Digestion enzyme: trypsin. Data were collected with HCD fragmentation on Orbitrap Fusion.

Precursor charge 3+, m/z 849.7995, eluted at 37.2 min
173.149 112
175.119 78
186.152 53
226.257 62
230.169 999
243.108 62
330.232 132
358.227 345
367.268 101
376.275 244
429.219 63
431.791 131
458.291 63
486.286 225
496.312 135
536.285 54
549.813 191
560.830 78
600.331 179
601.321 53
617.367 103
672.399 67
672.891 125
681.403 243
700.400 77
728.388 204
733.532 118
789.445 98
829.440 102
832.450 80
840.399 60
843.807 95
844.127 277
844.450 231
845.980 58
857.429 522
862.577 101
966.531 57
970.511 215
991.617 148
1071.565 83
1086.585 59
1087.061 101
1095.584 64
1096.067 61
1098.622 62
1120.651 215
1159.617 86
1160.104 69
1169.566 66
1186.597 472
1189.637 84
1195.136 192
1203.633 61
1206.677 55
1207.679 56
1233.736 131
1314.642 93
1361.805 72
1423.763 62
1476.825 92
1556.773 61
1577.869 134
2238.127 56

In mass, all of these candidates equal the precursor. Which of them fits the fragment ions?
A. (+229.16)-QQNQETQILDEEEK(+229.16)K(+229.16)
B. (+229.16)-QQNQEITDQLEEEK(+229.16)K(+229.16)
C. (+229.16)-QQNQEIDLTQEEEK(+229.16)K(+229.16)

B
Match counts for b and y ions: 17 for A, 28 for B and 20 for C.

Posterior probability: 99%
Annotated peaks:
m/z 230.169: intact tag
m/z 243.108: internal-QN
m/z 330.232: a1
m/z 358.227: b1
m/z 367.268: y2(2+)
m/z 376.275: y1
m/z 431.791: y3(2+)
m/z 458.291: a2
m/z 486.286: b2
m/z 496.312: y4(2+)
m/z 560.830: y5(2+)
m/z 600.331: b3
m/z 617.367: y6(2+)
m/z 672.399: y7-H2O(2+)
m/z 672.891: y7-NH3(2+)
m/z 681.403: y7(2+)
m/z 728.388: b4
m/z 733.532: y2
m/z 789.445: y9(2+)
m/z 829.440: a5
m/z 840.399: b5-NH3
m/z 843.807: precursor-H2O(3+)
m/z 844.127: precursor-NH3(3+)
m/z 845.980: y10(2+)
m/z 857.429: b5
m/z 862.577: y3
m/z 970.511: b6
m/z 991.617: y4
m/z 1071.565: b7
m/z 1086.585: y14-H2O(2+)
m/z 1087.061: y14-NH3(2+)
m/z 1095.584: y14(2+)
m/z 1120.651: y5
m/z 1169.566: b8-NH3
m/z 1186.597: b8
m/z 1233.736: y6
m/z 1314.642: b9
m/z 1361.805: y7
m/z 1476.825: y8
m/z 1556.773: b11
m/z 1577.869: y9